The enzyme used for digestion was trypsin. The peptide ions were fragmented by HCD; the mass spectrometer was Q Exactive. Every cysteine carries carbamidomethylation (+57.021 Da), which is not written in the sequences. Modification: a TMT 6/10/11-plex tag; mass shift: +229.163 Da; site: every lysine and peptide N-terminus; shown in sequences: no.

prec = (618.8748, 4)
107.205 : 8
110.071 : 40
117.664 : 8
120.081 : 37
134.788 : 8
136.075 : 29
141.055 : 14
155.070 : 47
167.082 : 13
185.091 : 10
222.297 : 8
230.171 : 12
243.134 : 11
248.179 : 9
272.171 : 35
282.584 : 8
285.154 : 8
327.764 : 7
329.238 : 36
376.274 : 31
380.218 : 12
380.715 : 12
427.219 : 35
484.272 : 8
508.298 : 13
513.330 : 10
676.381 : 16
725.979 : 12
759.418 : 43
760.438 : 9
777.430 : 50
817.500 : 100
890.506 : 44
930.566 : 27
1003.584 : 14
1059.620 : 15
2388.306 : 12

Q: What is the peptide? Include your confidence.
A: VPSYTLILPSLELPVLHVPR
Confidence: firm
Alternatives: none in contention

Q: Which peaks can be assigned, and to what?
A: 272.171 [y2], 508.298 [y4], 817.500 [y7], 930.566 [y8], 1059.620 [y9], 329.238 [b1], 513.330 [b3], 676.381 [b4], 777.430 [b5], 890.506 [b6], 1003.584 [b7], 759.418 [b5-H2O], 167.082 [int PS-H2O], 185.091 [int PS], 243.134 [int LE], 427.219 [int PSLE], 110.071 [imm(H)], 136.075 [imm(Y)], 230.171 [intact tag]

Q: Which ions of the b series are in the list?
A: b1, b3, b4, b5, b6 and b7.